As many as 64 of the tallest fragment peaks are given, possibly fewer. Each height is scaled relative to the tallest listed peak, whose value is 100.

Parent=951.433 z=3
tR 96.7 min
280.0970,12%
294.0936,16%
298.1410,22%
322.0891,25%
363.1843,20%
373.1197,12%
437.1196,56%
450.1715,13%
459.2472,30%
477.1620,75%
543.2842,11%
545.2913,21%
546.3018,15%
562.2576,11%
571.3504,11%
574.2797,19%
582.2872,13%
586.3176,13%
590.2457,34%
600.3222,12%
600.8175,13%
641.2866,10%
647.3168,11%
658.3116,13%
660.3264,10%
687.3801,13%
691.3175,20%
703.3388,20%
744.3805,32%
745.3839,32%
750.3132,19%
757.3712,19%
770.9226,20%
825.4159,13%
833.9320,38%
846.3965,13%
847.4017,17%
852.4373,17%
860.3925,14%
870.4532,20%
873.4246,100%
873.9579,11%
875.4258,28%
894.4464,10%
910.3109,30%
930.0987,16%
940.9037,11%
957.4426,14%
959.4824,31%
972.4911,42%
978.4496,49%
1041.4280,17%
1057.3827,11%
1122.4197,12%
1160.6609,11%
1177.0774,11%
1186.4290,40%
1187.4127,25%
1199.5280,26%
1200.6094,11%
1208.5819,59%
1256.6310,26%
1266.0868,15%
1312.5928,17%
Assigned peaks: y7 at 873.4246 | y22(2+) at 1208.5819 | b3 at 437.1196 | y8 at 972.4911 | b10 at 1186.4290 | y15(2+) at 833.9320 | y6 at 744.3805 | y3 at 459.2472 | b8 at 910.3109 | y11 at 1256.6310 | b2 at 322.0891 | int. PEA at 298.1410 | y4 at 574.2797 | precursor-CH4SO(3+) at 930.0987 | a2 at 294.0936 | y23(2+) at 1266.0868 | int. PEALGN at 582.2872 | y15-NH3(2+) at 825.4159 | b10-CH4SO at 1122.4197 | y10(2+) at 600.3222 | b3-CH4SO at 373.1197 | b9 at 1057.3827 | y9(2+) at 543.2842
Peptide matches:
#1 M[Oxidation]C[Propionamide]DPGM[Oxidation]TAFEPEALGNLVEGLDFHR - firm
PTMs: oxidation on M1, propionamide on C2 and oxidation on M6 | Molecular formula: C122H186N32O41S3 | Theoretical neutral mass: 2851.2615 Da | Explained intensity: 45% | Bonds covered: 13 of 24 | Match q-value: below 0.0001 | Protein's organism: Homo sapiens

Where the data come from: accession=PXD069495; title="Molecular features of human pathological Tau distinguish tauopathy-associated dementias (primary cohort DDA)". organism=Homo sapiens. Recorded for this sample: material: cerebral cortex; clinical group: Alzheimer disease; extract: sarkosyl-insoluble fraction. The protease used was trypsin. Instrument of acquisition: timsTOF Pro.